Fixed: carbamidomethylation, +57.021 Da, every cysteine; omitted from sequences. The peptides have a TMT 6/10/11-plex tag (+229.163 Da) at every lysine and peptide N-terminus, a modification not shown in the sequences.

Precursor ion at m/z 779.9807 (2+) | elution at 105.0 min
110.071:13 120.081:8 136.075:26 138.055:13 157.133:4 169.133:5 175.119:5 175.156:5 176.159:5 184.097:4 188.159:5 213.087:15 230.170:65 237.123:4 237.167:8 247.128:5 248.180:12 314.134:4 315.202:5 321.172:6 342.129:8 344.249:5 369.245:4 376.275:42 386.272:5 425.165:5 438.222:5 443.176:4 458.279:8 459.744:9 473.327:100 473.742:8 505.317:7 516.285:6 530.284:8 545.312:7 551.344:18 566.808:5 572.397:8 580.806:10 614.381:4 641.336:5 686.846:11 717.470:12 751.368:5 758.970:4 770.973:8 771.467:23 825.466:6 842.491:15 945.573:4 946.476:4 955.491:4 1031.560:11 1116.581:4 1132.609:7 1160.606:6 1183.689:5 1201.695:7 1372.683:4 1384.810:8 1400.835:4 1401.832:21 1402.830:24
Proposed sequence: IDRLDLVEK (prob. 99%)
Mods: only the fixed ones; Formula: C64[13C]8H125N15[15N]2O20; Share of listed intensity explained: 31%; Bonds covered: 5 of 8; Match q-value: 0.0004; Stretches of unproven order: I1-D2, L4-D5, L6-V7
Matched peaks: 230.170 tag ion, 376.275 y1, 771.467 precursor-NH3^2, 551.344 y7^2, 842.491 b5, 717.470 y4, 458.279 b2, 770.973 precursor-H2O^2, 505.317 y2, 825.466 b5-NH3, 1183.689 b8, 614.381 b3, 945.573 y6

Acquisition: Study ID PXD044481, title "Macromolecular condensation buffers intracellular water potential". Origin (species): Mus musculus. Sample conditions: material: primary lung fibroblasts; tmt channels: control, hypoosmotic, hyperosmotic, low temperature, high temperature (duplicates) mixed in one run. Enzyme: trypsin. Acquired on Q Exactive with HCD.